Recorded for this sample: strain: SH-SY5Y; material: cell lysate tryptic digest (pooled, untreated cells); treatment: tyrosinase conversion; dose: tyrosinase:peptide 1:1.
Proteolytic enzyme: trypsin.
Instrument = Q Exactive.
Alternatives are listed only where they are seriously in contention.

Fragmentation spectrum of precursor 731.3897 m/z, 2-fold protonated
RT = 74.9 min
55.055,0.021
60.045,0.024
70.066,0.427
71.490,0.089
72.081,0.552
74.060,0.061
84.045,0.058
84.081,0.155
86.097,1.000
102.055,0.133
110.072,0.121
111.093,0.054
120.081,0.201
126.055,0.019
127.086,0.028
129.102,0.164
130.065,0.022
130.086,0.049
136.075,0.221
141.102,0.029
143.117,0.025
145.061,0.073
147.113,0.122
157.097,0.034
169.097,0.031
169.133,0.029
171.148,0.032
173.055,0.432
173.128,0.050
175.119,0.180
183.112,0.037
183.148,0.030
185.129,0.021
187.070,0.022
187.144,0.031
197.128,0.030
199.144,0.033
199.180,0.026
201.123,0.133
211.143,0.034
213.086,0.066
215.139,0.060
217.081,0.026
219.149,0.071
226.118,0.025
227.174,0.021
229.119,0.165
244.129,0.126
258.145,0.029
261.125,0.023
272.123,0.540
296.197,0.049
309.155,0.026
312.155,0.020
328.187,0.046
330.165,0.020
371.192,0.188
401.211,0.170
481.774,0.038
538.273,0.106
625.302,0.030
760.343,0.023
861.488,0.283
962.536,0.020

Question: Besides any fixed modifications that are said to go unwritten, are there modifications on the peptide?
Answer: Yes. The peptide carries the following: carbamylation on the N-terminus.

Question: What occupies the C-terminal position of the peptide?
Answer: Arginine, R.

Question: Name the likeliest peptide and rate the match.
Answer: [Carbamyl]-EVVETPLLHPER (90%)

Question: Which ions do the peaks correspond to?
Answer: 175.119 [y1]; 401.211 [y3]; 538.273 [y4]; 861.488 [y7]; 962.536 [y8]; 481.774 [y8++]; 173.055 [b1]; 272.123 [b2]; 371.192 [b3]; 145.061 [a1]; 244.129 [a2]; 171.148 [internal VV-CO]; 183.148 [internal PL-CO]; 199.144 [internal VV]; 199.180 [internal LL-CO]; 201.123 [internal VE-CO]; 211.143 [internal PL]; 227.174 [internal LL]; 229.119 [internal VE]; 312.155 [internal VET-H2O]; 328.187 [internal VVE]; 330.165 [internal VET]; 70.066 [immonium P]; 72.081 [immonium V]; 74.060 [immonium T]; 84.045 [immonium E-H2O]; 86.097 [immonium L/I]; 102.055 [immonium E]; 110.072 [immonium H]

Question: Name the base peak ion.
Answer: The peak at m/z 86.097 is the ion immonium L/I, which here means the immonium ion of leucine or isoleucine.

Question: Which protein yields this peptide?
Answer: 26S proteasome regulatory subunit 7 (PSMC2, P35998), residues 189 to 200.

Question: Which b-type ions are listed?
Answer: b1, b2 and b3.

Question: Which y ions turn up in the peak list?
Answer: y1, y3, y4, y7 and y8.